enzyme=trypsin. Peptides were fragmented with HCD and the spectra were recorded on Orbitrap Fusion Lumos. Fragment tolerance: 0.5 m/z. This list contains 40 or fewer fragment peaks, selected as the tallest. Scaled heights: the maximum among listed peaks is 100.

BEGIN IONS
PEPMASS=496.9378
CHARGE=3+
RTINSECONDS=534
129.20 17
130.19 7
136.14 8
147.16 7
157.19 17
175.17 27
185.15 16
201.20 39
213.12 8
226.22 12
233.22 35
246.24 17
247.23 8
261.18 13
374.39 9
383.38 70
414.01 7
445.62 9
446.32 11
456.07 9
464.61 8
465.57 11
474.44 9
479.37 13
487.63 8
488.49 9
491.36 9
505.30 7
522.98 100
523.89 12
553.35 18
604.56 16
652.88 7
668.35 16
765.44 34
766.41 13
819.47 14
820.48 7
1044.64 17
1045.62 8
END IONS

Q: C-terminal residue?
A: R = arginine.

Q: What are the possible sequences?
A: IAPYPQAEKGMKR, high, 99%

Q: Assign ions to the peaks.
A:
136.14 → Imm-Y
157.19 → a2 or y1-H2O
175.17 → y1
185.15 → b2
246.24 → y4^2
474.44 → y8^2
522.98 → y9^2
604.56 → y10^2
652.88 → y11^2
819.47 → y7
820.48 → y7 M+1
1044.64 → y9
1045.62 → y9 M+1

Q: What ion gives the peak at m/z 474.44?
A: The peak at m/z 474.44 comes from y8^2, that is, the last 8 residues (QAEKGMKR), charge 2+.

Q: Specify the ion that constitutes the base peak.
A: Ion y9^2 is the peak at m/z 522.98: the last 9 residues (PQAEKGMKR), charge 2+.

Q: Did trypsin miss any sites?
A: The number of missed sites is 2: after K9 and K12.

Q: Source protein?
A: Ecotin (eco, Q8XE46), residues 30 to 42.